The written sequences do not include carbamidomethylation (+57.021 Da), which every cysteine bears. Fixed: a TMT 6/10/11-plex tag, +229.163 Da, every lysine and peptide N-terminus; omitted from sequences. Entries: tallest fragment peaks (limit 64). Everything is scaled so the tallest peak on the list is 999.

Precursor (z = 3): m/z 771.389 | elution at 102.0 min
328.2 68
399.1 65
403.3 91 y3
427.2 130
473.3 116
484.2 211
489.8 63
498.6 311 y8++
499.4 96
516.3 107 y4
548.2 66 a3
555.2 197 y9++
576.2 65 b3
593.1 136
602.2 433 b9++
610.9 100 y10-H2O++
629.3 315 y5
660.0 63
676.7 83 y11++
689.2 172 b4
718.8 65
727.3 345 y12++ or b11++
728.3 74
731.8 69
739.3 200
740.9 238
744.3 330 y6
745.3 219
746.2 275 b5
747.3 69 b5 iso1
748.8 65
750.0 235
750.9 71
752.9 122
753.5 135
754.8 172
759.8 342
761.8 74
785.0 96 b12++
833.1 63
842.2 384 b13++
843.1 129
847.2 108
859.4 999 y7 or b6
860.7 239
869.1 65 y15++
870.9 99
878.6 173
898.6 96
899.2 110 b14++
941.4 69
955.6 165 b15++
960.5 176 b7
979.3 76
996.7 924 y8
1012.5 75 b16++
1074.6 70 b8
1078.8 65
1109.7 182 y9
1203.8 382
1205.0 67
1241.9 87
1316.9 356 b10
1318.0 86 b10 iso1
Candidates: {"CGELGLTNEIHDDLLNNR": "99%"}
Mods: only the fixed ones
Calculated mass: 2311.1429 Da
Intensity explained: 59%
Organism: Paratrimastix pyriformis
Observed mass: 2311.145 Da

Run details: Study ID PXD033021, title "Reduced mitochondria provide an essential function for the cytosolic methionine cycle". The biological source of the sample is Paratrimastix pyriformis. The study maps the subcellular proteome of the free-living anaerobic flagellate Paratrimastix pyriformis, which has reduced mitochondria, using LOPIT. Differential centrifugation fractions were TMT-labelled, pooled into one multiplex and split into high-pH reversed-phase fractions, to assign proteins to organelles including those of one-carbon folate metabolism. Recorded for this sample: material: cells; tmt channels: differential centrifugation subcellular fractions (LOPIT). Enzyme: trypsin. Measured on Orbitrap Fusion (CID). Fragment tolerance: 0.5 m/z.